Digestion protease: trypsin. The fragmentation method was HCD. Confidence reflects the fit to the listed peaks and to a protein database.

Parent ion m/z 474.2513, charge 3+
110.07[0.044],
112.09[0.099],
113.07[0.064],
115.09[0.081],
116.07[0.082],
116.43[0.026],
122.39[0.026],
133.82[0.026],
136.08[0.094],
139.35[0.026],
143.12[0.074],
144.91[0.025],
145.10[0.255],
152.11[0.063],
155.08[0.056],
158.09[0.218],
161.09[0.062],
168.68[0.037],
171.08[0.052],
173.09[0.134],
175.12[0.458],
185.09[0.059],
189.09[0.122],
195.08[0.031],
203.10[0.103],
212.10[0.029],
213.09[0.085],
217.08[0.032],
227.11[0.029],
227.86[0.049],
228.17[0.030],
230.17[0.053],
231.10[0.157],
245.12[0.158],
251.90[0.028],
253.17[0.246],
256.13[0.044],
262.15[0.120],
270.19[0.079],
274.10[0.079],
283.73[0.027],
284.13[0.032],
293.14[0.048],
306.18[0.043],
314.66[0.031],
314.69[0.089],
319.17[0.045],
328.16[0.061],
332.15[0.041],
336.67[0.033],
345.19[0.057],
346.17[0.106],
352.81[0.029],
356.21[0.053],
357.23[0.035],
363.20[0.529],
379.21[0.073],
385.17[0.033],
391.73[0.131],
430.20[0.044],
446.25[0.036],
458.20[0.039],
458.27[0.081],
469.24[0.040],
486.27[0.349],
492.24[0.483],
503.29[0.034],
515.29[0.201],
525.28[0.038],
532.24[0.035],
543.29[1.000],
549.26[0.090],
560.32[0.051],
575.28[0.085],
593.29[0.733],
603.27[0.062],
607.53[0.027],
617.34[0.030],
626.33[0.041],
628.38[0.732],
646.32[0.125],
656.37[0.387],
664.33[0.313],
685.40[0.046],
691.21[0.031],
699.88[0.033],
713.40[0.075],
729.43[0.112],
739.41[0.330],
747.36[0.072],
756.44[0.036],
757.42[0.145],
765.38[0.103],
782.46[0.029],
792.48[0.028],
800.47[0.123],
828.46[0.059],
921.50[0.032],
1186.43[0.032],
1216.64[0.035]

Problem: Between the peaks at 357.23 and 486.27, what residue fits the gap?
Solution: They sit 129.04 apart, and that matches glutamate (E) (residue mass 129.04).

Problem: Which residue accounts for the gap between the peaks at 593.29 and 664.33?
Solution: It works out to 71.04, which fits alanine (A) (residue mass 71.04).

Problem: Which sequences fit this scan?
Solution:
#1 LRSEGLTATETSR (99%)

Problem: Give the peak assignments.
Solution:
y1: 175.12
y2: 262.15
y3: 363.20
y4: 492.24
y5: 593.29
y6: 664.33
y7: 765.38
b2: 270.19
b3: 357.23
b4: 486.27
b5: 543.29
b6: 656.37
b7: 757.42
b7++: 379.21
b8: 828.46
y1-NH3: 158.09
y2-NH3: 245.12
y3-H2O: 345.19
y3-NH3: 346.17
y5-H2O: 575.28
y6-H2O: 646.32
y7-H2O: 747.36
b2-NH3: 253.17
b4-NH3: 469.24
b5-H2O: 525.28
b7-H2O: 739.41
a4: 458.27
a5: 515.29
a6: 628.38
a7: 729.43
a8: 800.47
int. TA-CO: 145.10
int. TA-H2O: 155.08
int. TS-CO: 161.09
int. TS-H2O: 171.08
int. TA: 173.09
int. TS: 189.09
int. TE-CO: 203.10
int. TE-H2O: 213.09
int. SE: 217.08
int. TE: 231.10
int. SEG: 274.10
int. TET: 332.15
int. RSEG: 430.20
imm(R-NH3): 112.09

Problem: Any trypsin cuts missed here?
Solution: 1, namely after R2.

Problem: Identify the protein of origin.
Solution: Alpha-aminoadipic semialdehyde synthase, mitochondrial (BEST:CK02318, Q6NP53), residues 949 to 961; number of other genes with the same peptide: 1.

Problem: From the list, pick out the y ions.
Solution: y1, y2, y3, y4, y5, y6 and y7.